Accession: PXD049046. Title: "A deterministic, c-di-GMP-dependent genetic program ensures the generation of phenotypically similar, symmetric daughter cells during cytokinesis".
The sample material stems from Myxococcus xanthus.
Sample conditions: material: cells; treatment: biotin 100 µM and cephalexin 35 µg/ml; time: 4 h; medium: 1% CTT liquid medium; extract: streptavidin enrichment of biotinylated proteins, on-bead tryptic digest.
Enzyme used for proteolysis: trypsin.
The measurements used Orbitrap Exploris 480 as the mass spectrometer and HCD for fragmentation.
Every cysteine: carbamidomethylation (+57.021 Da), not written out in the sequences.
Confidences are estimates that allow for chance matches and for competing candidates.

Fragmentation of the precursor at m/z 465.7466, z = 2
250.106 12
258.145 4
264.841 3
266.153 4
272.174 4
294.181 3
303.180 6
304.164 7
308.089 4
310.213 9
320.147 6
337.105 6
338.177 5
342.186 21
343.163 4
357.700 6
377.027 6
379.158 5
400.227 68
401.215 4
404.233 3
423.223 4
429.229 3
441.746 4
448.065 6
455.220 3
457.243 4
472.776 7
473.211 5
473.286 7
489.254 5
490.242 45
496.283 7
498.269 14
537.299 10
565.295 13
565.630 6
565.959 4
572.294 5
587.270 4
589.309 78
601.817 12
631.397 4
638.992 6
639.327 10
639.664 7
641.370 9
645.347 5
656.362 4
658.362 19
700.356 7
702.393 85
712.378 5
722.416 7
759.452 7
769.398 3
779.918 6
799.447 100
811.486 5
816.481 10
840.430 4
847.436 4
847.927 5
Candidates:
1. MPLVWER - near certain
Mods: none
Calculated monoisotopic mass: 929.4793 Da
Explained intensity: 56%
Bond coverage: 5 of 6
Peak annotations:
| m/z | ion |
|---|---|
| 304.164 | y(2)+ |
| 310.213 | int. PLV |
| 342.186 | b(3)+ |
| 400.227 | y(6)++ |
| 473.211 | y(3)-NH3+ |
| 490.242 | y(3)+ |
| 589.309 | y(4)+ |
| 702.393 | y(5)+ |
| 799.447 | y(6)+ |